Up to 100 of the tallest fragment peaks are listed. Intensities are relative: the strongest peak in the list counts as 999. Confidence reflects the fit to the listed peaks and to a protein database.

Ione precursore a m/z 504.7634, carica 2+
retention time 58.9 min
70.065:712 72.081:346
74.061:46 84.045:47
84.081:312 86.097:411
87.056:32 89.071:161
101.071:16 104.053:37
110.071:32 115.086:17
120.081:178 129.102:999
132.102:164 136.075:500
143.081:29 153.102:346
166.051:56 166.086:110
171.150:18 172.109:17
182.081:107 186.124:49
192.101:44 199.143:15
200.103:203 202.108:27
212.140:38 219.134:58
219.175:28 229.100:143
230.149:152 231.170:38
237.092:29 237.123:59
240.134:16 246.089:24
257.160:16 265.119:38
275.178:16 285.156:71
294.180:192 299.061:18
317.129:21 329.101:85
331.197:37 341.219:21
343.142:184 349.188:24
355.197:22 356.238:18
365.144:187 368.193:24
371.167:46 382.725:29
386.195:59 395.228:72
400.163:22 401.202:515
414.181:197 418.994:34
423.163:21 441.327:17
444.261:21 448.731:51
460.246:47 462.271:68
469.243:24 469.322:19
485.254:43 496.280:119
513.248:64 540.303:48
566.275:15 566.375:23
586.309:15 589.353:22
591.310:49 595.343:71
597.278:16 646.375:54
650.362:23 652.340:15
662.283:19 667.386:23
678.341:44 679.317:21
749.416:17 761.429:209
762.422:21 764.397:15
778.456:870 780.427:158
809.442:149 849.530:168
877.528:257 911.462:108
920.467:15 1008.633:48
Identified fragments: 166.09 [y1]; 294.18 [y2]; 395.23 [y3]; 496.28 [y4]; 595.34 [y5]; 780.43 [y7]; 911.46 [y8]; 229.10 [b2]; 343.14 [b3]; 414.18 [b4]; 513.25 [b5]; 485.25 [a5]; 285.16 [int(NAV)]; 317.13 [int(MNA)]; 331.20 [int(TTK)]; 70.07 [imm P]; 72.08 [imm V]; 74.06 [imm T]; 84.08 [imm K-NH3]; 87.06 [imm N]; 104.05 [imm M]; 120.08 [imm F]
What it could be:
  PMNAVTTKF	0.99
Modified residues: none | Chemical formula: C45H73N11O13S | Calculated mass: 1007.5110 Da | Backbone bonds with an ion: 8 of 8 | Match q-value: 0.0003 | From protein: pre-mRNA 3' end processing protein WDR33 (WDR33, Q9C0J8) | Residues: 102-110 | Species: Homo sapiens | Neutral mass: 1007.512 Da | Order not fixed by the main ion series: none
Further peaks fit a co-eluting peptide: KARLPPDVL, charge 2, m/z 504.81; its peaks: 132.10 [y1]; 231.17 [y2]; 356.24 [b3]; 469.32 [b4]; 540.30 [y5]; 566.38 [b5]; 778.46 [b7]; 877.53 [b8]

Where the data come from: Organism of origin: Homo sapiens. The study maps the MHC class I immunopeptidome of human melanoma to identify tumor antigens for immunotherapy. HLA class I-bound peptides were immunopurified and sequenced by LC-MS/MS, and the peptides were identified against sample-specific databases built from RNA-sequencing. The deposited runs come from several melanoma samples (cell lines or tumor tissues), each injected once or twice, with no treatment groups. Recorded for this sample: extract: MHC class I immunoprecipitated peptides. No protease step here; the peptides were measured undigested. MS used: orbitrap.